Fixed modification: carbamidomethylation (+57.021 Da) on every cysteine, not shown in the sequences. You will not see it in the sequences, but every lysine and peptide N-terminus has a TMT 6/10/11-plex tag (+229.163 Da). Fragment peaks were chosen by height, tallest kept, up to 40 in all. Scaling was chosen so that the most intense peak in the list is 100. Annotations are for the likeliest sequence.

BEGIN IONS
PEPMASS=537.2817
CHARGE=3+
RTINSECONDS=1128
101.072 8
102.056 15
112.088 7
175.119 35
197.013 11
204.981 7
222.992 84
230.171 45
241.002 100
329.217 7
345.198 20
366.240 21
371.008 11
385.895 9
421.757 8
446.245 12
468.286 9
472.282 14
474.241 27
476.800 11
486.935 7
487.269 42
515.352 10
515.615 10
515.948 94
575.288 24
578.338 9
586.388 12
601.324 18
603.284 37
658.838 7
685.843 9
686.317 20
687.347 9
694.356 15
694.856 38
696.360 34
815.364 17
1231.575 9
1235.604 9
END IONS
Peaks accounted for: y1 +R at 175.119, y4^2 +QAK at 366.240, b1 +D at 345.198, b2 +E at 474.241, b3 +E at 603.284, y2-NH3 at 515.352, y3-NH3 at 586.388, y5-H2O^2 at 421.757, b4-CH4SO at 686.317, b5-CH4SO at 815.364, a2 at 446.245, a3 at 575.288, parent-CH4SO^3 at 515.948, imm Q at 101.072, imm E at 102.056, imm R-NH3 at 112.088, cleaved tag at 230.171
Best hit: DEEM[Oxidation]EQAKR (confidence 0.99)
Molecular formula: C60[13C]8H114N16[15N]2O24S
Error: +3.1 ppm
Share of listed intensity explained: 46%
Backbone bonds with an ion: 5 of 8
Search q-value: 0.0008
Residues whose order the peaks leave open: M4-E5, Q6-K8

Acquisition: Organism of origin: Mus musculus. The proteins were cleaved with trypsin. The mass spectrometer used for acquisition was Q Exactive HF.